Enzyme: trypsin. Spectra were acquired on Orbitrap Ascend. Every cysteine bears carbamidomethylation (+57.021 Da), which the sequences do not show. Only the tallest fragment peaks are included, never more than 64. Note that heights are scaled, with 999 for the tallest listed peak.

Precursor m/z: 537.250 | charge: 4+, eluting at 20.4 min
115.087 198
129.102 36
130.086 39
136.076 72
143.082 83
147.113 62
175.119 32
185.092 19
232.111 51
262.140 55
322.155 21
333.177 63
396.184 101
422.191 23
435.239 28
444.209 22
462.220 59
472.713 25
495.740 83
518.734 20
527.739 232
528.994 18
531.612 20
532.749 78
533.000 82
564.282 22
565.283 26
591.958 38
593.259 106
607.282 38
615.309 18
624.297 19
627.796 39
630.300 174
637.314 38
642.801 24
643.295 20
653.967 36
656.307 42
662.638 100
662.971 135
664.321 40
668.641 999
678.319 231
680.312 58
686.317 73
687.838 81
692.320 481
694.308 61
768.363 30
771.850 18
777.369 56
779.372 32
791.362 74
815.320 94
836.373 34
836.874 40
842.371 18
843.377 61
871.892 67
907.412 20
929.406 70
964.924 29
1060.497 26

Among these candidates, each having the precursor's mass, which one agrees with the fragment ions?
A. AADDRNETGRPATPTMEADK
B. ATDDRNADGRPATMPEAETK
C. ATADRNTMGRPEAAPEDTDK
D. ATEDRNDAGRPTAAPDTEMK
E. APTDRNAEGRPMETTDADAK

A, AADDRNETGRPATPTMEADK. Number of matched b and y ions: 20 for A, 2 for B, 5 for C, 8 for D and 6 for E.

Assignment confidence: secure
Matched peaks:
- 115.087: a2
- 129.102: y1-18
- 130.086: y1-17
- 143.082: b2
- 147.113: y1
- 262.140: y2
- 333.177: y3
- 396.184: y7(2+)
- 444.209: y4-18
- 462.220: y4
- 532.749: precursor-18(4+)
- 533.000: precursor-17(4+)
- 591.958: y16(3+)
- 593.259: y5
- 627.796: b12(2+)
- 630.300: y17(3+)
- 637.314: y12(2+)
- 668.641: y18(3+)
- 678.319: b13(2+)
- 687.838: y13(2+)
- 692.320: y19(3+)
- 694.308: y6
- 768.363: b15-18(2+)
- 777.369: b15(2+)
- 791.362: y7
- 907.412: b17(2+)
- 1060.497: y10